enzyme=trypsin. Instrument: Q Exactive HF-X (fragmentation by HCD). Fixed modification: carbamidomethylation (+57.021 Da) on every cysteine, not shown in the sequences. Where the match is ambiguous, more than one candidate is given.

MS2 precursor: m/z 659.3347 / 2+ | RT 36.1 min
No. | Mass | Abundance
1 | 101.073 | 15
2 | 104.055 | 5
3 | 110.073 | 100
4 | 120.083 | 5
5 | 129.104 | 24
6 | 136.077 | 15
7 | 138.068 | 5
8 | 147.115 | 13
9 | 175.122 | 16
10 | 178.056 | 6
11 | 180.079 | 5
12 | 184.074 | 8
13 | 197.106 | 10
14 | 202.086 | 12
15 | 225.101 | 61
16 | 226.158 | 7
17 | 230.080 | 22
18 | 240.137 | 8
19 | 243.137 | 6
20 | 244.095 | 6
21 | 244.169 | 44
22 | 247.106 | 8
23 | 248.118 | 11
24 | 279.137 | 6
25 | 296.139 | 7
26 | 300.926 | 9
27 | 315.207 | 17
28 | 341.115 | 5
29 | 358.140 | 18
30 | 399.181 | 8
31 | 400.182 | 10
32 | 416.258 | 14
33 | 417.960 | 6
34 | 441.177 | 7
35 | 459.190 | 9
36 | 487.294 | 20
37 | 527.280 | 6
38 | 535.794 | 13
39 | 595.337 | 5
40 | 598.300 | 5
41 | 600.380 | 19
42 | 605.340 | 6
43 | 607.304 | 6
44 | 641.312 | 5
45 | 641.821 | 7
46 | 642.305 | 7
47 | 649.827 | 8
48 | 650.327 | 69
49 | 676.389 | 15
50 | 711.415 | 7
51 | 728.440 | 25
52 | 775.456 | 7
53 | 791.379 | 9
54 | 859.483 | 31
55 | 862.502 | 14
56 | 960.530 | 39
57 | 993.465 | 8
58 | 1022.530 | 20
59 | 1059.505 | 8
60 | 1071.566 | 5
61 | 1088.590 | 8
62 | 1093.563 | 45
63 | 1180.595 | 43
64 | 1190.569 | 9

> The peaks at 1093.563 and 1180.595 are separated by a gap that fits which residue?
The gap comes to 87.032. The residue that fits is serine (S), residue mass 87.032.

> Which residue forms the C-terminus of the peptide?
Arginine [R].

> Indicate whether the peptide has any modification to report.
No, none to report.

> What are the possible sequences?
HSACSVAMTVVR
Confidence in the match: 99%
Next best: n/a

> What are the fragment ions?
110.07 (Imm-H); 650.33 (prec-H2O^2+); 225.10 (b2); 1093.56 (y10); 1180.60 (y11); 1022.53 (y9); 175.12 (y1); 676.39 (y6); 862.50 (y8); 197.11 (a2); 296.14 (b3); 775.46 (y7); 104.06 (Imm-M)

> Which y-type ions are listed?
y1, y6, y7, y8, y9, y10 and y11.